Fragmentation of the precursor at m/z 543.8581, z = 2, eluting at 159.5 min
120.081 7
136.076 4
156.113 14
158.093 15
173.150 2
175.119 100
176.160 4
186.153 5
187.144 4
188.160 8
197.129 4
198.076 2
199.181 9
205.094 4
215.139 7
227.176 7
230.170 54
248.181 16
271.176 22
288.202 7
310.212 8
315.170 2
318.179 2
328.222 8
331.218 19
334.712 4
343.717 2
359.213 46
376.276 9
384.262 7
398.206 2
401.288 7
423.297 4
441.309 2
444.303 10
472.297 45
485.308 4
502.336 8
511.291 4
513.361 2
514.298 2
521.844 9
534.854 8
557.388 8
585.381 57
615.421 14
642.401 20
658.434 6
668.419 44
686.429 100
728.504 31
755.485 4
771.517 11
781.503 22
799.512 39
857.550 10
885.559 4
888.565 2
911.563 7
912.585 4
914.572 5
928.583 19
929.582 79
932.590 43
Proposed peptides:
1) (+229.16)-ELLTLIR | uncertain
2) (+229.16)-ELLTIIR | outside chance
Precursor neutral mass: 1085.702 Da
What each peak is, assuming the first:
158.093  y1-NH3
175.119  y1
187.144  int. LT-CO
197.129  int. LT-H2O
199.181  int. LL-CO
215.139  int. LT
227.176  int. LL
230.170  cleaved tag
271.176  y2-NH3
288.202  y2
310.212  int. LLT-H2O
328.222  int. LLT
331.218  a1
359.213  b1
384.262  y3-NH3
401.288  y3
441.309  int. LLTL
444.303  a2
472.297  b2
485.308  y4-NH3
502.336  y4
534.854  precursor-H2O++
557.388  a3
585.381  b3
615.421  y5
658.434  a4
668.419  b4-H2O
686.429  b4
728.504  y6
771.517  a5
781.503  b5-H2O
799.512  b5

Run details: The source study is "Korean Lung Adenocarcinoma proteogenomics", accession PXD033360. Derived from Homo sapiens. Digested with trypsin. Tandem mass spectra were obtained on Q Exactive by means of HCD fragmentation.